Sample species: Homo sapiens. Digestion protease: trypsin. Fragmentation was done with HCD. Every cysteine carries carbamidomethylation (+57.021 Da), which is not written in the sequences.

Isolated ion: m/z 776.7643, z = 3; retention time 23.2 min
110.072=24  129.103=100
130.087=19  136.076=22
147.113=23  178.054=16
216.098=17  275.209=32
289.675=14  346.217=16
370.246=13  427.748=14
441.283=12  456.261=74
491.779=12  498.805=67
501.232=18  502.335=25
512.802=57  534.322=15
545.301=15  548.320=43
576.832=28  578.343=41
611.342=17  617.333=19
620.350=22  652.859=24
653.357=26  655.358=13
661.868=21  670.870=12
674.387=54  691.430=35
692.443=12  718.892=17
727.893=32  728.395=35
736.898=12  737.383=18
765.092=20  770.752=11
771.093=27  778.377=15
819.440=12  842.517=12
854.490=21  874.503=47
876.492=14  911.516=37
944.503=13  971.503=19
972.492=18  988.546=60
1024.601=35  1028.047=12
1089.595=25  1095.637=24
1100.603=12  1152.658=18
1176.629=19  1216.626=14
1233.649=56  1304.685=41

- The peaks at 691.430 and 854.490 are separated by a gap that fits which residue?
  With a residue mass of 163.063, tyrosine (Y) matches the gap of 163.060.

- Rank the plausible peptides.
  {"KAGIAHLYGIAGSTNVTGDQVKK": "high"}

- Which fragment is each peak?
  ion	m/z
immonium H	110.07
y1-H2O	129.10
y1-NH3	130.09
immonium Y	136.08
y1	147.11
int(TN)	216.10
y2	275.21
b6^2+	289.68
b7^2+	346.22
b4	370.25
b8^2+	427.75
b5	441.28
b9^2+	456.26
y4	502.34
b10^2+	512.80
y10^2+	545.30
b11^2+	548.32
b12^2+	576.83
b6	578.34
b13-H2O^2+	611.34
y12^2+	617.33
b13^2+	620.35
b14-H2O^2+	661.87
b14^2+	670.87
y6	674.39
b7	691.43
b15-H2O^2+	718.89
b15^2+	727.89
b15^2+ iso1	728.40
prec-NH3^3+	771.09
y16^2+	819.44
b8	854.49
y8	874.50
b9	911.52
y18^2+	944.50
y9	988.55
b10	1024.60
y20-NH3^2+	1028.05
y10	1089.60
b11	1095.64
y22^2+	1100.60
b12	1152.66
y11	1176.63
y12-NH3	1216.63
y12	1233.65
y13	1304.69

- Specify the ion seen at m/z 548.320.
  m/z 548.320 represents b11^2+, namely the first 11 residues (KAGIAHLYGIA), charge 2+.

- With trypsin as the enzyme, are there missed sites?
  2; cleavage was missed after K1 and K22.